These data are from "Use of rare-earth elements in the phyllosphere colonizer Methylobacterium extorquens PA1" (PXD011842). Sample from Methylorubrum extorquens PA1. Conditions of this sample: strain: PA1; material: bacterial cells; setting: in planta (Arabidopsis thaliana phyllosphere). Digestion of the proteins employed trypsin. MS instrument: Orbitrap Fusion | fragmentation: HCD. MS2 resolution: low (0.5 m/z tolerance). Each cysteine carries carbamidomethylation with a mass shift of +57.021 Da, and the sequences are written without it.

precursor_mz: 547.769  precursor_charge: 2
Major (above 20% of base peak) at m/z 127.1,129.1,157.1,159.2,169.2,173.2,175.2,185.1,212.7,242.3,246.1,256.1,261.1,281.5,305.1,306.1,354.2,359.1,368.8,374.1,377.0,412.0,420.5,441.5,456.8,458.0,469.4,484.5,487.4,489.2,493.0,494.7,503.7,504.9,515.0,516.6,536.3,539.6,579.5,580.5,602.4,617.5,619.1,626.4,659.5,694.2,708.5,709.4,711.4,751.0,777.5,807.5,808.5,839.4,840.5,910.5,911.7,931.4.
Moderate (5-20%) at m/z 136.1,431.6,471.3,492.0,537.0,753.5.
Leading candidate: SPAMQEIYR - 0.98
Modified residues: none | Measured neutral mass: 1093.523 Da | Order not fixed by the main ion series: S1-P2, E6-Y8
Peak assignments:
175.2 → y1
580.5 → y4
708.5 → y5
839.4 → y6
420.5 → y6(2+)
910.5 → y7
185.1 → b2
256.1 → b3
157.1 → a2
136.1 → Imm-Y